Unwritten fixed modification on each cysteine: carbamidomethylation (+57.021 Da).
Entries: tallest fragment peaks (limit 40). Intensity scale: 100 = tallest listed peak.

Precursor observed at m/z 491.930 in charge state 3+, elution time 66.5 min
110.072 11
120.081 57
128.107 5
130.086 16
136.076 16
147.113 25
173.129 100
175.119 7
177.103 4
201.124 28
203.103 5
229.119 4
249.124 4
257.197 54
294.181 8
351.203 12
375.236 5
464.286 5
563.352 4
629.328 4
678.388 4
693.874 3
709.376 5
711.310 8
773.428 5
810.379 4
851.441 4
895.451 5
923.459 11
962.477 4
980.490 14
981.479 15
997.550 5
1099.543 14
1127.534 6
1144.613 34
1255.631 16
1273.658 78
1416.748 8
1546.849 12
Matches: {"SLEFYRDVLGFK": "near certain"}
Modified residues: none
Molecular formula: C70H104N16O19
Matched intensity: 63%
Bond coverage: 10 of 11
Protein match: Lactoylglutathione lyase (GLO1, Q5ABB2)
Stretches of unproven order: Y5-R6
Marked peaks: 120.081 -> imm F, 130.086 -> y1-NH3, 136.076 -> imm Y, 147.113 -> y1, 173.129 -> a2, 201.124 -> b2, 294.181 -> y2, 351.203 -> y3, 464.286 -> y4, 563.352 -> y5, 678.388 -> y6, 693.874 -> y11++, 997.550 -> y8, 1144.613 -> y9, 1273.658 -> y10

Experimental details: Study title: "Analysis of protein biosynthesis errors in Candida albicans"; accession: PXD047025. In terms of species, the sample is from Candida albicans. Conditions of this sample: strain: T0; genotype: wild type; material: cells; medium: YPD; time: exponential phase (OD 1.0-1.5). enzyme=trypsin. The measurements were made on Q Exactive.